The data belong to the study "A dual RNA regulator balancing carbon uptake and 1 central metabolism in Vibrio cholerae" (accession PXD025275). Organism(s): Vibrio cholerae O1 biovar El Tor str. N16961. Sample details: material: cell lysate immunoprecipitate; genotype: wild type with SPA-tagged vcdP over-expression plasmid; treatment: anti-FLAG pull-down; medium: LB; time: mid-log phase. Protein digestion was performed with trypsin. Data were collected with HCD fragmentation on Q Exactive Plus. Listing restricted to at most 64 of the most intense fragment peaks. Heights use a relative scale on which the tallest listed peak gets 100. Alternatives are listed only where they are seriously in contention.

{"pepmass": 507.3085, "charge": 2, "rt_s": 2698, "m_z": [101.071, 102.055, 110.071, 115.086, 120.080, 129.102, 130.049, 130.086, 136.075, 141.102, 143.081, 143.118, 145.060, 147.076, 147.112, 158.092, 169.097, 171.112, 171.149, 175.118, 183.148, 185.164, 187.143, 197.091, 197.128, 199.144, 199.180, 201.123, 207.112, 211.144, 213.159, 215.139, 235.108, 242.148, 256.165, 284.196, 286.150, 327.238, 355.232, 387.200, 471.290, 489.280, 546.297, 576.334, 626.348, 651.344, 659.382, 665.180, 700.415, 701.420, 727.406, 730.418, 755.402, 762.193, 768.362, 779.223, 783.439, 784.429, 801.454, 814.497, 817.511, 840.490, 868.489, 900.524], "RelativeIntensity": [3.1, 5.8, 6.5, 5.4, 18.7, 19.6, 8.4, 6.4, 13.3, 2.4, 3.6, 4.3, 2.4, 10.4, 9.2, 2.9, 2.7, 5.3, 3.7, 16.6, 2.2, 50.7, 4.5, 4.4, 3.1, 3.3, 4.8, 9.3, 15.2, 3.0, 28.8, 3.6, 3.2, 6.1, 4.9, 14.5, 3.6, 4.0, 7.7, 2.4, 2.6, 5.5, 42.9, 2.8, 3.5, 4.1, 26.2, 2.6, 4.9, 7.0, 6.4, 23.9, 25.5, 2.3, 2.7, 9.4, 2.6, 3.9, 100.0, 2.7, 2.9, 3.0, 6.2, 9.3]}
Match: IVAALGSVQR
Match probability: 99%
Modifications: none | Precursor error: -0.5 ppm | Cleavages seen: 7 of 9 | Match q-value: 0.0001 | Protein's organism: Vibrio cholerae | Observed mass: 1012.602 Da | Residues the ladder does not order: S7-Q9
What each peak is: immonium Q 101.071, int AA-CO 115.086, int AA 143.081, int VA-CO 143.118, int GS 145.060, y1-NH3 158.092, int VA 171.112, y1 175.118, a2 185.164, b2 213.159, int VAA 242.148, int AAL 256.165, b3 284.196, y2-NH3 286.150, a4 327.238, b4 355.232, y4 489.280, y5 546.297, y6 659.382, y7 730.418, y8-H2O 783.439, y8-NH3 784.429, y8 801.454, y9 900.524